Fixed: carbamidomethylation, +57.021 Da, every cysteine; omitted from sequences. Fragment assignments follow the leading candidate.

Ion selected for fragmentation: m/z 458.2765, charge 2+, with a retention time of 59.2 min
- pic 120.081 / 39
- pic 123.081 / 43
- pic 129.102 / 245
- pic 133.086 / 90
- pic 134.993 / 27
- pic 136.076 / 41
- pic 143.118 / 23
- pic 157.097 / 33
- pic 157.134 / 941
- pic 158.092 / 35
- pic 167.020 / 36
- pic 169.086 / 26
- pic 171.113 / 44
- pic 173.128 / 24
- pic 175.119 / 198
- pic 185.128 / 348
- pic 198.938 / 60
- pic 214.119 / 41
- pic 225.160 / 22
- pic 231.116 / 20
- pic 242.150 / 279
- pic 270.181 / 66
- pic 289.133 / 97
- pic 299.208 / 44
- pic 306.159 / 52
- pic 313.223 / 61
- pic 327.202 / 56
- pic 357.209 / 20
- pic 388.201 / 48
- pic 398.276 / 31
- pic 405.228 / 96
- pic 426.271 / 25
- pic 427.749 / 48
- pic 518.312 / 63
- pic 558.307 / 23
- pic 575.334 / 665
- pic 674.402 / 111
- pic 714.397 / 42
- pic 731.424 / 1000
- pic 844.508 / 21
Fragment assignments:
y1 +R	175.119
y2 +M	306.159
y3 +V	405.228
y4 +L	518.312
y5 +G	575.334
y6 +V	674.402
y7 +G	731.424
y8 +L	844.508
b2 +AL	185.128
b3 +G	242.150
y1-17	158.092
y2-17	289.133
y3-17	388.201
y5-17	558.307
y7-17	714.397
a2	157.134
int(GV-28)	129.102
int(LG-28)	143.118
int(GV)	157.097
int(LG)	171.113
int(GVG)	214.119
int(VM)	231.116
int(LGV)	270.181
int(LGVG)	327.202
Best match: ALGVGLVMR
ID confidence: high, 99%
Precursor mass error: +1.4 ppm
Explained intensity: 88%
Backbone bonds with an ion: 8 of 8
Residues the ladder does not order: none

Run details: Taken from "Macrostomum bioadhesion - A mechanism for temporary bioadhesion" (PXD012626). The biological source of the sample is Macrostomum lignano. Sample conditions: strain: DV1. The protein sample was treated with trypsin for digestion. The instrument was Q Exactive, and the fragmentation method was HCD.